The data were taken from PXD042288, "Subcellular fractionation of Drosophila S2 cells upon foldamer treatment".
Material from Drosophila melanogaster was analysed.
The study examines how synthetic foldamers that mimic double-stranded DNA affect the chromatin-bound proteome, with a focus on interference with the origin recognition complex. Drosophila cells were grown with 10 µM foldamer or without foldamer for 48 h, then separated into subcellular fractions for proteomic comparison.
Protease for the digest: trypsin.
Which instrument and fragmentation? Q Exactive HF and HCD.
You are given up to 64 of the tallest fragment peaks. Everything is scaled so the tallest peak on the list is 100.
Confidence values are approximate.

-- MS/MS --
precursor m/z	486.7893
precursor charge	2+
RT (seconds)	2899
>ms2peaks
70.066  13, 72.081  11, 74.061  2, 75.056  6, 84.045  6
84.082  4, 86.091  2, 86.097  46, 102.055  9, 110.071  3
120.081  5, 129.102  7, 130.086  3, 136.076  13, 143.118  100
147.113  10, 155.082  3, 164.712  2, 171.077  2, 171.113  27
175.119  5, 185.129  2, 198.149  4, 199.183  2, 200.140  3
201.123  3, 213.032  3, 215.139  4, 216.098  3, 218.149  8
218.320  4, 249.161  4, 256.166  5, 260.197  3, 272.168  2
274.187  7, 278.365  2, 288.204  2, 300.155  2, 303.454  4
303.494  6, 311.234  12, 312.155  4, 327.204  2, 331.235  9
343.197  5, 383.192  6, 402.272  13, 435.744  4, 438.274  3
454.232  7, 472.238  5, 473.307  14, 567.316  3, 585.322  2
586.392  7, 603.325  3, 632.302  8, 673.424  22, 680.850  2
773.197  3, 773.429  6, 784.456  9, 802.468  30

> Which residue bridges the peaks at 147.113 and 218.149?
Here the gap is 71.036, a match for alanine (A) with its residue mass of 71.037.

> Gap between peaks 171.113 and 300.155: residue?
The two peaks differ by 129.042; this matches glutamate (E), residue mass 129.043.

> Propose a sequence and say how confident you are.
#1 GIESLAALAK (99%)

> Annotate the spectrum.
- 147.113: y1
- 218.149: y2
- 331.235: y3
- 402.272: y4
- 473.307: y5
- 586.392: y6
- 673.424: y7
- 802.468: y8
- 171.113: b2
- 300.155: b3
- 129.102: y1-H2O
- 130.086: y1-NH3
- 200.140: y2-H2O
- 201.123: y2-NH3
- 784.456: y8-H2O
- 143.118: a2
- 185.129: int. LA
- 256.166: int. LAA
- 327.204: int. AALA
- 343.197: int. SLAA
- 84.045: immonium E-H2O
- 84.082: immonium K-NH3
- 86.097: immonium L/I
- 102.055: immonium E

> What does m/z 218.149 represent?
m/z 218.149: y2, the last 2 residues (AK), charge 1+.

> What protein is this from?
Centromere/kinetochore protein zw10 (Zw10, Q9W4X9), residues 526 to 535.